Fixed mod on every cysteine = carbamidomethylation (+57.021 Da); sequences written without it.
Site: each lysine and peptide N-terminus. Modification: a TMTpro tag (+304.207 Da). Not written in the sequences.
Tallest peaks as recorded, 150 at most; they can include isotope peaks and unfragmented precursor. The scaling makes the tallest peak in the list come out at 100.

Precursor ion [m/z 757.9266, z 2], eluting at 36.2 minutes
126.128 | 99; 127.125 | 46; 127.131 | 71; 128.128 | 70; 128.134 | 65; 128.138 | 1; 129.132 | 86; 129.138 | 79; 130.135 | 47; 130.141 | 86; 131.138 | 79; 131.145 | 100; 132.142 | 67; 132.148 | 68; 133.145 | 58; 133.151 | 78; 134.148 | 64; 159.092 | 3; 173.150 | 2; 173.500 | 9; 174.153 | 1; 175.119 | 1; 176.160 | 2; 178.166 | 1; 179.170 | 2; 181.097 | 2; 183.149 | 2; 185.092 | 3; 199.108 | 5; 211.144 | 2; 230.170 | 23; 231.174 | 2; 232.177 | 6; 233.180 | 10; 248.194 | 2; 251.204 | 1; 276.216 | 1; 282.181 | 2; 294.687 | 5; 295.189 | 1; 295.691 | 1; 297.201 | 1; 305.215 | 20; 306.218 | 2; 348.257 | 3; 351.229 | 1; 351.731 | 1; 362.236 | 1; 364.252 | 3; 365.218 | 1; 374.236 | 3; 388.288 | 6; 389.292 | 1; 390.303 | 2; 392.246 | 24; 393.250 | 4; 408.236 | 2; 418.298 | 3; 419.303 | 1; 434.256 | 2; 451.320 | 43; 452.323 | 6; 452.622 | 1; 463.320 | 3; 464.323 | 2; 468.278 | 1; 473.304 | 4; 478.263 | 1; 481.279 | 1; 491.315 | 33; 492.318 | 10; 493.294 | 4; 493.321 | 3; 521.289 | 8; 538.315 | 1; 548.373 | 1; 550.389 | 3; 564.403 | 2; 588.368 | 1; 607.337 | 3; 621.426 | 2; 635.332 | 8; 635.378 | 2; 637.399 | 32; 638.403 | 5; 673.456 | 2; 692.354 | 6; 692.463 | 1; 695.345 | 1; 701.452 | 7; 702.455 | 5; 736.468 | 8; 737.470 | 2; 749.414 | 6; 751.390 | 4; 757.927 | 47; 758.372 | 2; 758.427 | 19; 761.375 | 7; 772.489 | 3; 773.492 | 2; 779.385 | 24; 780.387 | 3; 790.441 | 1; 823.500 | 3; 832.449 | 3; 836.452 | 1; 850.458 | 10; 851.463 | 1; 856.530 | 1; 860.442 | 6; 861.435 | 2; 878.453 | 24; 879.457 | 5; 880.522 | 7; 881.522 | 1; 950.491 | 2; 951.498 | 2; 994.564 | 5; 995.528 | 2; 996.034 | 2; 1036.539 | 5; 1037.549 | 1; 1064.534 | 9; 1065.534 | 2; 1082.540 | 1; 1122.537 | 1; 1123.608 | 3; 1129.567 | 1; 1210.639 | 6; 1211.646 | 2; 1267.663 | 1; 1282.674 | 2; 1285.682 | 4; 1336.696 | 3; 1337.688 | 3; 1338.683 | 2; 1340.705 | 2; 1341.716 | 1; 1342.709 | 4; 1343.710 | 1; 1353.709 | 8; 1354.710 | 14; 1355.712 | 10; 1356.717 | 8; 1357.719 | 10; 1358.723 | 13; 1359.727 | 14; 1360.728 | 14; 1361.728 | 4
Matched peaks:
ion	m/z
reporter	126.128
reporter	127.125
reporter	127.131
reporter	128.128
reporter	128.134
reporter	128.138
reporter	129.132
reporter	129.138
reporter	130.135
reporter	130.141
reporter	131.138
reporter	131.145
reporter	132.142
reporter	132.148
reporter	133.145
reporter	133.151
reporter	134.148
imm W	159.092
whole tag	305.215
whole tag isotope	306.218
a1	364.252
b1	392.246
b1 isotope	393.250
y1	451.320
y1 isotope	452.323
a2	493.294
b2	521.289
a3	607.337
b3	635.332
y2	637.399
y2 isotope	638.403
b4	692.354
y3	736.468
y3 isotope	737.470
prec-NH3++	749.414
a5	751.390
prec++	757.927
prec++ isotope	758.427
b5-H2O	761.375
b5	779.385
b5 isotope	780.387
y4	823.500
a6	850.458
a6 isotope	851.463
b6-H2O	860.442
b6-NH3	861.435
b6	878.453
b6 isotope	879.457
y5	880.522
y5 isotope	881.522
y6	994.564
a7	1036.539
a7 isotope	1037.549
b7	1064.534
b7 isotope	1065.534
y7	1123.608
Sequence: SENGSVWK
Estimated confidence: 0.99
Modifications: only the fixed ones
Elemental formula: C55[13C]14H109N13[15N]4O20
Protein's organism: Rattus norvegicus

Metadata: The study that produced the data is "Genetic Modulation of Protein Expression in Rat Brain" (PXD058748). The origin of the sample is Rattus norvegicus. Protein digestion was performed with trypsin. How were the spectra acquired? On Orbitrap Fusion, using HCD.